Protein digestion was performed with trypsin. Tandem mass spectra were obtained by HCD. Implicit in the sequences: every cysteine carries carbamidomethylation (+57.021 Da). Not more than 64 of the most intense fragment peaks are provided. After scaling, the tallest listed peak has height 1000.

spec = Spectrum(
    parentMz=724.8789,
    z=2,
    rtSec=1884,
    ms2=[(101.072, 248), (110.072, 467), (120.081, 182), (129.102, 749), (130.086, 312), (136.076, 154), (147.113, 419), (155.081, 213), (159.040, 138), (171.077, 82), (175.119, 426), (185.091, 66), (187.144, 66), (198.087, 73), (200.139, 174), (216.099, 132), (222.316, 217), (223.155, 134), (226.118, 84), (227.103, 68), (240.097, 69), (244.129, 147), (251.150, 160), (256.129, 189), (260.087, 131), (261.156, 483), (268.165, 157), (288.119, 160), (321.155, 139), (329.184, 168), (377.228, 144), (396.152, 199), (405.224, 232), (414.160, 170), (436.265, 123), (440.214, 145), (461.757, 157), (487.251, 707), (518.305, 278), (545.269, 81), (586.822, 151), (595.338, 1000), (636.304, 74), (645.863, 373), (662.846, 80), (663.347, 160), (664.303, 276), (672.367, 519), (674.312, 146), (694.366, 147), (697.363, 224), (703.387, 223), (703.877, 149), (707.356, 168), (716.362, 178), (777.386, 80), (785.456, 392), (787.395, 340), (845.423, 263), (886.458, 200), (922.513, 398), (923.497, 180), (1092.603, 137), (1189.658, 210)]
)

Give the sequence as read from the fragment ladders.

Taking the precursor at m/z 724.8789 with its charge of 2+, we get a neutral mass of 1447.743 Da.

y series read C-terminus first; origin at water plus a proton (19.018):
y1 147.113: +128.095 = K
y2 261.156: +114.043 = N
y4 487.251: +226.095 = a gap that fits E + P (order open)
y6 672.367: +185.116 = a gap that fits G + K (order open)
y7 785.456: +113.089 = L/I
y8 922.513: +137.057 = H
y10 1092.603: +170.090 = a gap that fits A + V, or G + L/I (order open)
y11 1189.658: +97.055 = P
Interval from the last y ion to the full peptide (MH+): 259.09 = a gap that fits C(+57.02) + V, or M + Q (order open)

From a start of one proton (1.007), the b ions read from the N-terminal end:
b1 159.040: +158.033 = D with the terminal +43.01
b2 260.087: +101.047 = T
b4 414.160: +154.073 = a gap that fits G + P (order open)
b6 664.303: +250.143 = a gap that fits H + L/I (order open)
b7 777.386: +113.083 = L/I

Given the precursor mass, the b ion at 414.160 and the y ion at 1092.603 break bonds that are 57.01 apart: G
Given the precursor mass, the b ion at 414.160 and the y ion at 922.513 break bonds that are 113.08 apart: L/I

Result: (+43.01)-DTPGLHL[185.116][226.095]NK, incomplete where a mass is shown. I and L are not distinguished.

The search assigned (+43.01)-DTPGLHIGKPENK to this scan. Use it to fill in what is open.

GK weighs 185.116, for the gap of 185.116.
PE weighs 226.095, for the gap of 226.095.
The whole peptide comes to 1447.742 Da, against 1447.743 measured.

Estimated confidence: firm, 99%
Fragment ions:
595.338	y11 2+
129.102	y1-H2O
487.251	y4
672.367	y6
261.156	y2
110.072	H immonium
147.113	y1
922.513	y8
785.456	y7
645.863	y12 2+
130.086	y1-NH3
518.305	y9 2+
664.303	b6
405.224	internal PGLH
155.081	internal PG
1189.658	y11
396.152	b4-H2O
256.129	internal TPG
716.362	precursor-NH3 2+
414.160	b4
251.150	internal LH
461.757	y8 2+
268.165	internal PGL
586.822	y11-NH3 2+
244.129	y2-NH3
159.040	b1
1092.603	y10
223.155	internal LH-CO
260.087	b2
436.265	internal HIGK
777.386	b7
227.103	internal PE